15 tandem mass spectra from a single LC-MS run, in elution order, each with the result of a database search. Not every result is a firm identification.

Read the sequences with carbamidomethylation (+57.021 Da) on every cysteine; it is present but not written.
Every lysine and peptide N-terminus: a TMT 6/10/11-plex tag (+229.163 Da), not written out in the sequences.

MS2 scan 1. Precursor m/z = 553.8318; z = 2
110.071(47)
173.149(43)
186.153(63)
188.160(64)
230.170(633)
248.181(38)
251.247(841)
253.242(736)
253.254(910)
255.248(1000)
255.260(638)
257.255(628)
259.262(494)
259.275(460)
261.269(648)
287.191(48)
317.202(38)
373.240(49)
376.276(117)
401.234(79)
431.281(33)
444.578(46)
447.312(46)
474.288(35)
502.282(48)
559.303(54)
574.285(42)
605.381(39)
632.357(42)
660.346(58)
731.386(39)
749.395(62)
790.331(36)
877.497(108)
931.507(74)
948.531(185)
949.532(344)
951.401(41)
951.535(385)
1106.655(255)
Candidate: GNTGTAK
Confidence: high
Modifications: only the fixed ones | Molecular formula: C41[13C]8H85N11[15N]2O15 | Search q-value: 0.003 | Taxon: Mytilus galloprovincialis
Fragment assignments: y1 376.276 | y2 447.312 | y4 605.381 | b1 287.191 | b2 401.234 | b3 502.282 | b4 559.303 | b5 660.346 | b6 731.386 | a2 373.240 | a3 474.288 | a5 632.357 | parent 1106.655 | tag ion 230.170

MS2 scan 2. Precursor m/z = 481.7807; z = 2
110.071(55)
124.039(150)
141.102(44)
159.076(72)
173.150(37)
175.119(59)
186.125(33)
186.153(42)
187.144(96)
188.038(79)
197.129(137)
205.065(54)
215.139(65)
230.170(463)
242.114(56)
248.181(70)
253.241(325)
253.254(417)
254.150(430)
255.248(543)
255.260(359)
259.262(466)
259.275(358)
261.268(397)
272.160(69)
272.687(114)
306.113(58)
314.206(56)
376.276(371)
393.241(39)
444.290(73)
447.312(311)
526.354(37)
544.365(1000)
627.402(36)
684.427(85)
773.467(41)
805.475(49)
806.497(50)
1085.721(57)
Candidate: no reliable match

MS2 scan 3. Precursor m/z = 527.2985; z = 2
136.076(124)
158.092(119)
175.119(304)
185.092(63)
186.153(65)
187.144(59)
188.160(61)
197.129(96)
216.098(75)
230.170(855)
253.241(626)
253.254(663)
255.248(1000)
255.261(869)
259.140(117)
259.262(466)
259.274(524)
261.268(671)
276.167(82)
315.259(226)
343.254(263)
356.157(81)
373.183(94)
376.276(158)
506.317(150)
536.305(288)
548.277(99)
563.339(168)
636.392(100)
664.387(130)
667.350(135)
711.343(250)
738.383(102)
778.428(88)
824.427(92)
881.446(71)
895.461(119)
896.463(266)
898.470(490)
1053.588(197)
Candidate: IYGTNTR
Confidence: high
Modifications: only the fixed ones | Molecular formula: C43[13C]4H77N12[15N]O14 | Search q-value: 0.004
Fragment assignments: y1 175.119 | y2 276.167 | y5 548.277 | y6 711.343 | b1 343.254 | b2 506.317 | b3 563.339 | b4 664.387 | b5 778.428 | y1-NH3 158.092 | y2-NH3 259.140 | y3-NH3 373.183 | a1 315.259 | a4 636.392 | parent 1053.588 | imm Y 136.076 | tag ion 230.170

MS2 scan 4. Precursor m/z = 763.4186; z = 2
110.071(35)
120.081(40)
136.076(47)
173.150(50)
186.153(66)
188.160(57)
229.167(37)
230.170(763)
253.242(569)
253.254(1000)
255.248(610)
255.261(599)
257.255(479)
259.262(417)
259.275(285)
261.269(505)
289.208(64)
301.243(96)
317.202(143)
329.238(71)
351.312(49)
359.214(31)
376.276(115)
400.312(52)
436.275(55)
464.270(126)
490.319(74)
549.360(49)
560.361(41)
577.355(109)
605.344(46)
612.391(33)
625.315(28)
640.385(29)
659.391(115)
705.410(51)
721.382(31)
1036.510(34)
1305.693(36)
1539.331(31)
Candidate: SFLQTDDNK
Confidence: high
Modifications: only the fixed ones | Molecular formula: C61[13C]8H110N14[15N]2O22 | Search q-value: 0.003 | Taxon: Mytilus galloprovincialis
Fragment assignments: y1 376.276 | y2 490.319 | y3 605.344 | b1 317.202 | b2 464.270 | b3 577.355 | b4 705.410 | b7 1036.510 | a1 289.208 | a2 436.275 | a3 549.360 | imm F 120.081 | tag ion 230.170

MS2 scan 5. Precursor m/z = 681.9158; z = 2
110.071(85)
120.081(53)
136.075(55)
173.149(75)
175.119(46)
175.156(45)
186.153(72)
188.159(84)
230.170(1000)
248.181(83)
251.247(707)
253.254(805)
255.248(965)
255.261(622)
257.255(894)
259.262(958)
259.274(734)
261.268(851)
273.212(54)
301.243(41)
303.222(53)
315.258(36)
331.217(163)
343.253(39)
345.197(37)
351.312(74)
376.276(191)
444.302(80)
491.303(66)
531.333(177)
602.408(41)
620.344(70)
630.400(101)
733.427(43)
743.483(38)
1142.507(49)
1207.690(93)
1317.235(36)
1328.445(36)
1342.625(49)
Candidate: TLSVLEDK
Confidence: high
Modifications: only the fixed ones | Molecular formula: C55[13C]8H109N11[15N]2O19 | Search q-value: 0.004
Fragment assignments: y1 376.276 | y2 491.303 | y3 620.344 | y4 733.427 | b1 331.217 | b2 444.302 | b3 531.333 | b4 630.400 | b5 743.483 | a1 303.222 | a4 602.408 | tag ion 230.170

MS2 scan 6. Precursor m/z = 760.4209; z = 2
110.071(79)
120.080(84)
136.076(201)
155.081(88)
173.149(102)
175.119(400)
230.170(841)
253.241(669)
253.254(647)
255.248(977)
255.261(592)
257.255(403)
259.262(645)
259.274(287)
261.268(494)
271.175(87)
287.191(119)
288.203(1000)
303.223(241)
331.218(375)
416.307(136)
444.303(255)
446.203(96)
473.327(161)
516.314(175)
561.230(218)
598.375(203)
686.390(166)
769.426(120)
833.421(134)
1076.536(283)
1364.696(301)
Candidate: TLPGYQDIDLR
Confidence: high
Modifications: only the fixed ones | Molecular formula: C65[13C]4H111N16[15N]O21 | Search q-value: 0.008 | Taxon: Mytilus galloprovincialis
Fragment assignments: y1 175.119 | y2 288.203 | y4 516.314 | y9 1076.536 | b1 331.218 | b2 444.303 | b4 598.375 | y2-NH3 271.175 | a1 303.223 | a2 416.307 | internal-PGYQ 446.203 | internal-PGYQD 561.230 | imm Y 136.076 | tag ion 230.170

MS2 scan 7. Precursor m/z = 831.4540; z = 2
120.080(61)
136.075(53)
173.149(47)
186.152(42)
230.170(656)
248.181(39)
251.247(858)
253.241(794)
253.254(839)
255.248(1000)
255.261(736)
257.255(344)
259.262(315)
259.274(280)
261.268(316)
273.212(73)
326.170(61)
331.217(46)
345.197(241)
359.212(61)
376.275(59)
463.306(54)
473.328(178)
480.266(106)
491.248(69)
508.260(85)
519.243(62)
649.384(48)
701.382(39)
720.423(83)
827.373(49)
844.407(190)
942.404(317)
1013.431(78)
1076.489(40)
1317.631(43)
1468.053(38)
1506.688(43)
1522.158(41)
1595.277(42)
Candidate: ECPLDMTLPK
Confidence: high
Modifications: only the fixed ones | Molecular formula: C67[13C]8H126N14[15N]2O21S2 | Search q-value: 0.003 | Taxon: Mytilus galloprovincialis
Fragment assignments: y1 376.275 | y2 473.328 | b1 359.212 | b2 519.243 | b5 844.407 | b7 1076.489 | a1 331.217 | a2 491.248 | tag ion 230.170

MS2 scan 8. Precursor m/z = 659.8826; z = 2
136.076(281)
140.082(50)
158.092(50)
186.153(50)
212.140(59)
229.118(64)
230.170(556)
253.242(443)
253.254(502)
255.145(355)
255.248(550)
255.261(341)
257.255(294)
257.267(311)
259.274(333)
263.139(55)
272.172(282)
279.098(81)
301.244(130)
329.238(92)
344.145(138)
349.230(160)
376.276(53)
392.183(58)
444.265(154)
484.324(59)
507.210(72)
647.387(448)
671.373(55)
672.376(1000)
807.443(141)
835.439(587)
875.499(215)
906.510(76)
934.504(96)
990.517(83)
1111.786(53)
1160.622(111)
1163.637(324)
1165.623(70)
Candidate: IVDDYVPLR
Confidence: low
Fragment assignments: y4 484.324 | y5 647.387 | b4 672.376 | b5 835.439 | b6 934.504 | y1-NH3 158.092 | a5 807.443 | a6 906.510 | imm Y 136.076 | tag ion 230.170

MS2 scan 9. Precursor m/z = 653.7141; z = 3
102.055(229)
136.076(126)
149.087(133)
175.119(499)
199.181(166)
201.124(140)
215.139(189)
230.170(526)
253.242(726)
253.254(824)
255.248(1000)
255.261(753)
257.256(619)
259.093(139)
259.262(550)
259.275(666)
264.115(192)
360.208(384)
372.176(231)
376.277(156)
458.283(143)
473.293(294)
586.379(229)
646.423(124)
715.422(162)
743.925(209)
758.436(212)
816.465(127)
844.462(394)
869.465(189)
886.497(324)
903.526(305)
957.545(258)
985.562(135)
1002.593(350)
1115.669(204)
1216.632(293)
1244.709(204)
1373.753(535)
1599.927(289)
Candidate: unassigned

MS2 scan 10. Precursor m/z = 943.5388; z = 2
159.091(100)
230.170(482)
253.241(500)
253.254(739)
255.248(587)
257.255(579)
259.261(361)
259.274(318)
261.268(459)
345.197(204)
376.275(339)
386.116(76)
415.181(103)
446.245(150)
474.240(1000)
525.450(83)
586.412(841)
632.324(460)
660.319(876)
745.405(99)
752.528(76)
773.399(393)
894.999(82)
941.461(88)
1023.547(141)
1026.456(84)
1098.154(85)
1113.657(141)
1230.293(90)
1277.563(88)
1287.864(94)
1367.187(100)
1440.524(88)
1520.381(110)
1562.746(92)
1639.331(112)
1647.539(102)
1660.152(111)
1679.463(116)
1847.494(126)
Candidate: DEWIPTESLPIK
Confidence: moderate
Fragment assignments: y1 376.275 | y3 586.412 | b1 345.197 | b2 474.240 | b3 660.319 | b4 773.399 | a2 446.245 | a3 632.324 | a4 745.405 | internal-PTES 415.181 | imm W 159.091 | tag ion 230.170

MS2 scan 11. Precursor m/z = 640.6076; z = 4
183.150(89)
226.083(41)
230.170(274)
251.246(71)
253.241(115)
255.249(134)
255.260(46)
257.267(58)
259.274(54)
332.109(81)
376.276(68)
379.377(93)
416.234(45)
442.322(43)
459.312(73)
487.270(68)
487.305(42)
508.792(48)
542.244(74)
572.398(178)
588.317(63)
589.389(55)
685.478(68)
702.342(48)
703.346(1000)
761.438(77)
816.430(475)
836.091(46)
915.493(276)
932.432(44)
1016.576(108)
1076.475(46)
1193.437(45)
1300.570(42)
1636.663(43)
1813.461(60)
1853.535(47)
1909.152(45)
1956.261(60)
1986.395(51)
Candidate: GEAESSVSVGDTLGWGIIVPK
Confidence: high
Modifications: only the fixed ones | Molecular formula: C109[13C]8H189N25[15N]2O36 | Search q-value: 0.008 | Taxon: Mytilus galloprovincialis
Fragment assignments: y1 376.276 | y3 572.398 | y4 685.478 | b2 416.234 | b3 487.270 | b5 703.346 | tag ion 230.170

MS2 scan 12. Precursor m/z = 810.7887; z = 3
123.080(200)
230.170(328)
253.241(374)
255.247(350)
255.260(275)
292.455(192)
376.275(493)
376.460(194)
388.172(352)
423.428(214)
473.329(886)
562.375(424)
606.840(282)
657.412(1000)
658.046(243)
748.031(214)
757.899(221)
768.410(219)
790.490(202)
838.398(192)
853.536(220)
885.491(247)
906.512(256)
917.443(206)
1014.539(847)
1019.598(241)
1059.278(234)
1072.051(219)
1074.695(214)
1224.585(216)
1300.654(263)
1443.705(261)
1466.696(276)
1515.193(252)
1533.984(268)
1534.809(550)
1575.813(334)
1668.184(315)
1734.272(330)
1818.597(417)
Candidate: AQLTQNEIGDILDLDSVK
Confidence: moderate
Fragment assignments: y1 376.275 | y3 562.375 | y5 790.490 | b6 885.491 | b7 1014.539 | tag ion 230.170

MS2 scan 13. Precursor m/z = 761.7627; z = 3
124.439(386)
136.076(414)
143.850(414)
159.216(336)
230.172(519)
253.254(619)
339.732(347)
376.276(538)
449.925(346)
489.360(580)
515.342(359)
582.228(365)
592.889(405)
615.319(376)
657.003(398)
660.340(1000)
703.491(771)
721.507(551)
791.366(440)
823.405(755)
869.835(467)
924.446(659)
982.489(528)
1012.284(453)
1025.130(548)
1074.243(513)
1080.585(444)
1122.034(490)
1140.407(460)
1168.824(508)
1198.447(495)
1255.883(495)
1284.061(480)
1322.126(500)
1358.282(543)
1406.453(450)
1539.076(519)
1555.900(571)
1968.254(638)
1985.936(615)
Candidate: TDDVYTIDSELVTILK
Confidence: high
Modifications: only the fixed ones | Molecular formula: C97[13C]8H173N19[15N]2O34 | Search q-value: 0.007
Fragment assignments: y1 376.276 | y2 489.360 | y4 703.491 | b4 660.340 | b5 823.405 | b6 924.446 | imm Y 136.076 | tag ion 230.172

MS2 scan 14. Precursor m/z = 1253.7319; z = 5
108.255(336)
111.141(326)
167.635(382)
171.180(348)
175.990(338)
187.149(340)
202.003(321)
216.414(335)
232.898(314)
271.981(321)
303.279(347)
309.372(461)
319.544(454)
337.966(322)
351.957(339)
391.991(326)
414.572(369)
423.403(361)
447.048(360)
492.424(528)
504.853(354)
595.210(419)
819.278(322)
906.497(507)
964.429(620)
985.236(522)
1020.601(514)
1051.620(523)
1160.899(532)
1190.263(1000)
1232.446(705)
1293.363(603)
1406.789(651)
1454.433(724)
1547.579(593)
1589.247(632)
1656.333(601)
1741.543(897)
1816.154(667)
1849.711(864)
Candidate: no confident match

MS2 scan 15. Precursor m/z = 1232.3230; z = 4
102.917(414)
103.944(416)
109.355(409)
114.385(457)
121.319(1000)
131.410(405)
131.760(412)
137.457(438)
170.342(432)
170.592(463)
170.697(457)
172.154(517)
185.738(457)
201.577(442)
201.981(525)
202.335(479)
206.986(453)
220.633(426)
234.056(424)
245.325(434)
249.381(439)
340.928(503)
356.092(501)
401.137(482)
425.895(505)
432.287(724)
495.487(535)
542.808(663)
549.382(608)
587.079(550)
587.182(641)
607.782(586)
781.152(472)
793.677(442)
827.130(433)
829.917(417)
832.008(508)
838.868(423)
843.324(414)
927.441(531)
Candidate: no reliable match

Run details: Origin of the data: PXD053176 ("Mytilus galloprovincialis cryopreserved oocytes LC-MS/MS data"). Sample organism: Mytilus galloprovincialis. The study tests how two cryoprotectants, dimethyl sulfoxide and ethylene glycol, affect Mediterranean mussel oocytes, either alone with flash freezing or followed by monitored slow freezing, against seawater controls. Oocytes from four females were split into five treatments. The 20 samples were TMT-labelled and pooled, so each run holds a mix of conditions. Conditions of this sample: material: oocytes; multiplexed conditions: seawater control, DMSO 1.5 M, ethylene glycol 1.5 M, each cryoprotectant with flash freezing or monitored slow freezing; fraction: 4. Enzymatic digestion was performed using trypsin. The spectra were recorded on LTQ Orbitrap Elite.